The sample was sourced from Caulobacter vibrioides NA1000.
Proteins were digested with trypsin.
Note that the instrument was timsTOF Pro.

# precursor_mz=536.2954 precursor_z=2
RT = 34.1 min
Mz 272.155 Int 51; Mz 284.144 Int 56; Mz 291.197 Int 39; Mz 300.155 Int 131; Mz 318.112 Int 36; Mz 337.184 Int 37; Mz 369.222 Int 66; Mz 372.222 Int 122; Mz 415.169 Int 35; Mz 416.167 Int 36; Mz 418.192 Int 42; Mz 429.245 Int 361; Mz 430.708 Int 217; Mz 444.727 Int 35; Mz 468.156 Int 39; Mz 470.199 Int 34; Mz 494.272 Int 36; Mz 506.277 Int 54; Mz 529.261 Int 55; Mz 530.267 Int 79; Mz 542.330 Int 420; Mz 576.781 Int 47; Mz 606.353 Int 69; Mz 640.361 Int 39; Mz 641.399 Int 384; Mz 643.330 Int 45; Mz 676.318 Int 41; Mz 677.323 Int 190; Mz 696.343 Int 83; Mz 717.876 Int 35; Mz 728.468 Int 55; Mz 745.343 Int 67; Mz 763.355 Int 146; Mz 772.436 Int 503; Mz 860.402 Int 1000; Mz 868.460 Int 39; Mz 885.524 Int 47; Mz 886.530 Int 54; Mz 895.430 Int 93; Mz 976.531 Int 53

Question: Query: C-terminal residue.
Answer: Lysine (K).

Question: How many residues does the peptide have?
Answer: A total of 11 residues.

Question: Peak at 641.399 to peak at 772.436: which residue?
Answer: A gap of 131.037 fits methionine (M), residue mass 131.040.

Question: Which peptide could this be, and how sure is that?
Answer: ADIMVLGPGAK, 99%

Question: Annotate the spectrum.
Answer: b3 (300.155), y4 (372.222), y5 (429.245), b5 (530.267), y6 (542.330), y7 (641.399), y8 (772.436), y9 (885.524)

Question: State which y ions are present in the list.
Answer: y4, y5, y6, y7, y8 and y9.

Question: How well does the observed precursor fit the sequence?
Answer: Calculated m/z: 536.2970; error: -3.0 ppm.

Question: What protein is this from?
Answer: ABC-type transporter, permease component (CCNA_02172, A0A0H3C964), residues 52 to 62.

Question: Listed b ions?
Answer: b3 and b5.